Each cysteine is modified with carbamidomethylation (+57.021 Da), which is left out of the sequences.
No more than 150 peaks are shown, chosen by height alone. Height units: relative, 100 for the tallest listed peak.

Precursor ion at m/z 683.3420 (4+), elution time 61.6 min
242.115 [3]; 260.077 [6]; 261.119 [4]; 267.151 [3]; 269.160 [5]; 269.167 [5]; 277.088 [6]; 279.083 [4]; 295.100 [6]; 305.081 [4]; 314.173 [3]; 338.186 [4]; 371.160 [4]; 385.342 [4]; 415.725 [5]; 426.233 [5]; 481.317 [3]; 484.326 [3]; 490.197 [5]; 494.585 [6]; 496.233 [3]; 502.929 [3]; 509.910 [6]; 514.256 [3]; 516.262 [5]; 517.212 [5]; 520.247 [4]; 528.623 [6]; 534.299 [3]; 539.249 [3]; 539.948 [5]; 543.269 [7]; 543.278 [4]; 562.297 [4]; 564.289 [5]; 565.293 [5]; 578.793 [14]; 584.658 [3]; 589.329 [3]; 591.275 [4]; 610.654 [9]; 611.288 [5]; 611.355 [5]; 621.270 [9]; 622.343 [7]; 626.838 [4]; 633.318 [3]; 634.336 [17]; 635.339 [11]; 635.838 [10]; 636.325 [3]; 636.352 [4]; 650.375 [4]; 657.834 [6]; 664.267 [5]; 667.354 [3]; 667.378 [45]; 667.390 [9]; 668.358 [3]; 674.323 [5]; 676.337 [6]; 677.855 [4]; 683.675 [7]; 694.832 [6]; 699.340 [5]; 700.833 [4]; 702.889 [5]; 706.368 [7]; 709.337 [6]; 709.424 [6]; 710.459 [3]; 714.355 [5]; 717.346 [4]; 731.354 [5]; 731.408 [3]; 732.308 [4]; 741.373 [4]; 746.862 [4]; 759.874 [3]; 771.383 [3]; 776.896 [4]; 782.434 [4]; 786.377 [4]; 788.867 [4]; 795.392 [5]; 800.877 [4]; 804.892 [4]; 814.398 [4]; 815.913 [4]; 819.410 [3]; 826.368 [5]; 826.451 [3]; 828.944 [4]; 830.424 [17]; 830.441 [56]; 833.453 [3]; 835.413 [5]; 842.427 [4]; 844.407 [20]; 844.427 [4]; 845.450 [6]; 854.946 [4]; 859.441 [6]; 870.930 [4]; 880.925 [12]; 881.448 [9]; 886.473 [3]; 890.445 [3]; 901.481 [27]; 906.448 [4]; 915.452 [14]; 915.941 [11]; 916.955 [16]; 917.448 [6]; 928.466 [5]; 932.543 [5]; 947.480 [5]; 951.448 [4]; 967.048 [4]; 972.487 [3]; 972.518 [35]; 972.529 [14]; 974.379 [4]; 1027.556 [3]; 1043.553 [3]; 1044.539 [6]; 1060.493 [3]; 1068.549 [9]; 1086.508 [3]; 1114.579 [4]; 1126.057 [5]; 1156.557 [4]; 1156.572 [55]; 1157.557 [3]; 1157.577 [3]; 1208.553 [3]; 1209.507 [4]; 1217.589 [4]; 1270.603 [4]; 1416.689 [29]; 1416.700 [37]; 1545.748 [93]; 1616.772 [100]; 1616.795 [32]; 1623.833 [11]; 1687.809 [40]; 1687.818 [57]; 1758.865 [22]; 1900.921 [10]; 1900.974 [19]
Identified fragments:
269.160  y_2
481.317  y_4
667.378  y_6
830.441  y_7
415.725  y_7(2+)
901.481  y_8
972.518  y_9
1043.553  y_10
1114.579  y_11
657.834  y_13(2+)
731.354  y_14(2+)
633.318  y_24(4+)
338.186  b_3
543.269  b_10(2+)
1156.572  b_11
578.793  b_11(2+)
1416.689  b_13
1545.748  b_14
1616.772  b_15
1687.809  b_16
844.407  b_16(2+)
1758.865  b_17
915.452  b_18(2+)
1900.921  b_19
814.398  y_16-H2O(2+)
426.233  b_8-H2O(2+)
835.413  b_16-H2O(2+)
870.930  b_17-H2O(2+)
906.448  b_18-H2O(2+)
314.173  EAI internal
1157.577  b_11 isotope
Peptide: SIHPHPTVSEAIM(ox)EAAAAAYGEVIHI (prob. 0.99)
Formula: C121H188N32O38S | Monoisotopic mass: 2729.3483 Da | Precursor error: -3.4 ppm | Explained intensity: 46% | Cleavages seen: 15 of 25 | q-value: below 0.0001 | Protein match: Dihydrolipoyl dehydrogenase (lpdA, A0A3M7TG06) | Protein positions: 437-462 | Protein's organism: Chryseobacterium nematophagum | Neutral mass: 2729.339 Da | Order taken from the database: S1-I2, P4-E10, G21-E22, V23-I24, H25-I26

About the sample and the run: The biological material was derived from Chryseobacterium nematophagum. Sample details: material: culture supernatant (secreted proteins); genotype: wild type; time: overnight culture; extract: TCA precipitation. Proteins were cut into peptides with trypsin. Mass spectrometer: timsTOF HT.